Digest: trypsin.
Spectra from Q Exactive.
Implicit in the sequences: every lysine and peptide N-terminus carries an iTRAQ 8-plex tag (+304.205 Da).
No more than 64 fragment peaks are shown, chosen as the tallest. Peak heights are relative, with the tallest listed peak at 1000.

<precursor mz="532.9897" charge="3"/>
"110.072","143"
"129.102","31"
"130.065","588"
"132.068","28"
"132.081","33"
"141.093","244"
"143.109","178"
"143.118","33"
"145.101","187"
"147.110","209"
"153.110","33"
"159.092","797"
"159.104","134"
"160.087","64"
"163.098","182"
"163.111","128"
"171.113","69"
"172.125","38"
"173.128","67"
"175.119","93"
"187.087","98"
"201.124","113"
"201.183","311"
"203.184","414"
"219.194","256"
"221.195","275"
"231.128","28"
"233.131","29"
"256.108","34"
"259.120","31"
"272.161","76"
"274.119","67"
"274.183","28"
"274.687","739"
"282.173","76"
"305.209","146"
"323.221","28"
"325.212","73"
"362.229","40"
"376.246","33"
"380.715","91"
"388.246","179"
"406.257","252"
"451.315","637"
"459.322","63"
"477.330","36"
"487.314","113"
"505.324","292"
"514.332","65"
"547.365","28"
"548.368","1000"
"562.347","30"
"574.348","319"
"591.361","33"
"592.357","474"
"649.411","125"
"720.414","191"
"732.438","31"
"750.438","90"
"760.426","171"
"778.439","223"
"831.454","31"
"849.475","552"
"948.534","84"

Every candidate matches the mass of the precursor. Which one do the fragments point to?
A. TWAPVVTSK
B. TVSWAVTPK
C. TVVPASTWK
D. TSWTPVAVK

TVSWAVTPK, option B. Count of matched b and y ions: 3 for A, 11 for B, 3 for C and 2 for D.

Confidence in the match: near certain
Peak labels:
- y2, 548.368
- Imm-W, 159.092
- y2^2, 274.687
- y1, 451.315
- b5, 849.475
- b3, 592.357
- b3-H2O, 574.348
- b2, 505.324
- b1, 406.257
- b4, 778.439
- b4-H2O, 760.426
- tag ion, 305.209
- y3, 649.411
- b2-H2O, 487.314
- VT internal, 201.124
- a4, 750.438
- b6, 948.534
- AVT internal, 272.161
- y3^2, 325.212
- AV internal, 171.113
- VT-CO internal, 173.128
- SW internal, 274.119
- a2, 477.330
- SW-H2O internal, 256.108
- AV-CO internal, 143.118
- b5-H2O, 831.454